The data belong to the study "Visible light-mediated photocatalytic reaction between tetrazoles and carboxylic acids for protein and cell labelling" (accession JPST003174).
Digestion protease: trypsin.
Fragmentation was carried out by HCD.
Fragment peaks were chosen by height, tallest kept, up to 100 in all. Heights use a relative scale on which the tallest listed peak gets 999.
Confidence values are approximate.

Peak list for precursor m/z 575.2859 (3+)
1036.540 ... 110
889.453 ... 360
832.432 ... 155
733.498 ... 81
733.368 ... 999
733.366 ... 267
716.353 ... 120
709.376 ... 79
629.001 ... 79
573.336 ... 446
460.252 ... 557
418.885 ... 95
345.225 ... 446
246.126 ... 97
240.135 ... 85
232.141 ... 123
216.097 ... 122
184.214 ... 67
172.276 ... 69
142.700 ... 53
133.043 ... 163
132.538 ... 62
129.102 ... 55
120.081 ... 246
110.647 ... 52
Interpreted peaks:
* 120.081 = immonium F
* 133.043 = immonium C(cam)
* 216.097 = internal TN
* 232.141 = y2
* 240.135 = b3-H2O
* 345.225 = y3
* 460.252 = y4
* 573.336 = y5
* 733.366 = y6
* 832.432 = y7
* 889.453 = y8
Leading candidate: GSITNTNFGVC(cam)LDLGR
Conf.: confident, 99%
Modifications: carbamidomethylation on C11
Monoisotopic mass: 1722.8359 Da
Mass error: -0.0 ppm
Matched intensity: 60%
Backbone bonds with an ion: 7 of 15
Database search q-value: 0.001
Protein match: Colipase (CLPS, A0JNQ7)
Residues: 94-109
Protein's organism: Bos taurus
Precursor neutral mass: 1722.836 Da
Residues whose order the peaks leave open: G1-F8, G15-R16